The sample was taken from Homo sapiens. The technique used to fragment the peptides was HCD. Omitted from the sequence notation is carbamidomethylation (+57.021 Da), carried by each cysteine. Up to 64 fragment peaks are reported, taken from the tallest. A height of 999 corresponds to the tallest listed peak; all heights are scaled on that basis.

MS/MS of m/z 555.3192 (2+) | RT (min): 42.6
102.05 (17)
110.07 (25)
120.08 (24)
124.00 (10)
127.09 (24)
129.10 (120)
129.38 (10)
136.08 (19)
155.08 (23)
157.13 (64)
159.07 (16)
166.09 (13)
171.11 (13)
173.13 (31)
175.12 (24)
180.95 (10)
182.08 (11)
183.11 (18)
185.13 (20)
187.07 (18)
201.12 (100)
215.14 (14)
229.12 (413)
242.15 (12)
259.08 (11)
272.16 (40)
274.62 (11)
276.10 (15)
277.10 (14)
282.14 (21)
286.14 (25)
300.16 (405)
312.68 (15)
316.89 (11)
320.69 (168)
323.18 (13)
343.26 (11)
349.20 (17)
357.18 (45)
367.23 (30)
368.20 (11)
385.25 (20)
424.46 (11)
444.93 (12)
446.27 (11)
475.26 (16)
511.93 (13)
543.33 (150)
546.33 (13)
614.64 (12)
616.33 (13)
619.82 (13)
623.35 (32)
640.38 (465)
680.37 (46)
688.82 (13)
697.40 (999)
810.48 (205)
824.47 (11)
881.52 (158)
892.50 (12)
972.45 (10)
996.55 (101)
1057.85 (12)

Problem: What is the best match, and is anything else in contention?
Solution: LDALGPPAVTR (confidence 99%)

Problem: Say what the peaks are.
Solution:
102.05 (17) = unassigned
110.07 (25) = unassigned
120.08 (24) = unassigned
124.00 (10) = unassigned
127.09 (24) = int(GP-CO)
129.10 (120) = unassigned
129.38 (10) = unassigned
136.08 (19) = unassigned
155.08 (23) = int(GP)
157.13 (64) = int(AL-CO)
159.07 (16) = int(DA-CO)
166.09 (13) = unassigned
171.11 (13) = int(LG)
173.13 (31) = unassigned
175.12 (24) = y1
180.95 (10) = unassigned
182.08 (11) = unassigned
183.11 (18) = unassigned
185.13 (20) = int(AL)
187.07 (18) = int(DA)
201.12 (100) = a2
215.14 (14) = unassigned
229.12 (413) = b2
242.15 (12) = unassigned
259.08 (11) = unassigned
272.16 (40) = int(AVT)
274.62 (11) = unassigned
276.10 (15) = unassigned
277.10 (14) = unassigned
282.14 (21) = b3-H2O
286.14 (25) = unassigned
300.16 (405) = b3
312.68 (15) = unassigned
316.89 (11) = unassigned
320.69 (168) = y6²⁺
323.18 (13) = unassigned
343.26 (11) = unassigned
349.20 (17) = y7²⁺
357.18 (45) = int(DALG)
367.23 (30) = unassigned
368.20 (11) = unassigned
385.25 (20) = unassigned
424.46 (11) = unassigned
444.93 (12) = unassigned
446.27 (11) = y4
475.26 (16) = unassigned
511.93 (13) = unassigned
543.33 (150) = y5
546.33 (13) = unassigned
614.64 (12) = unassigned
616.33 (13) = unassigned
619.82 (13) = unassigned
623.35 (32) = y6-NH3
640.38 (465) = y6
680.37 (46) = y7-NH3
688.82 (13) = unassigned
697.40 (999) = y7
810.48 (205) = y8
824.47 (11) = unassigned
881.52 (158) = y9
892.50 (12) = unassigned
972.45 (10) = unassigned
996.55 (101) = y10
1057.85 (12) = unassigned

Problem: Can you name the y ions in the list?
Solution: y1, y4, y5, y6, y7, y8, y9 and y10.

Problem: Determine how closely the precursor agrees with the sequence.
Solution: The theoretical m/z is 555.3193, which gives an error of -0.2 ppm.